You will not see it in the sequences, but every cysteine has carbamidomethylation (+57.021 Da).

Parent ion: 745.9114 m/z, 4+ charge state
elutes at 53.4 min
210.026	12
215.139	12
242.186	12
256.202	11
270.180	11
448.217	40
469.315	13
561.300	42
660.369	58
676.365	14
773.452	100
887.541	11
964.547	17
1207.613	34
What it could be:
- KINIKPQVDEWIFPNGNTIIVLSEGR (90%)
Error: -0.6 ppm
Share of listed intensity explained: 75%
Bonds covered: 7 of 25
Source protein: Adenosylhomocysteinase (ahcY, A0A9R0UD78)
Protein positions: 376-401
Protein's organism: Amycolatopsis mediterranei
Observed mass: 2979.616 Da
Residues the ladder does not order: K1-I2, N3-I4, K5-W11, I12-I19, S23-R26
Peak identities:
mz,ion
215.139,internal-TI
242.186,b2
448.217,y4
469.315,b4
561.300,y5
660.369,y6
676.365,b11 2+
773.452,y7

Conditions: Organism(s): Amycolatopsis mediterranei S699. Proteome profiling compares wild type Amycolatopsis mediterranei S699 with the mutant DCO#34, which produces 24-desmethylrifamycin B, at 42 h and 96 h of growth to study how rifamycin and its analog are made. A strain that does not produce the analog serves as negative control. Sample conditions: material: cells. For digestion, trypsin was used. The instrument was Q Exactive.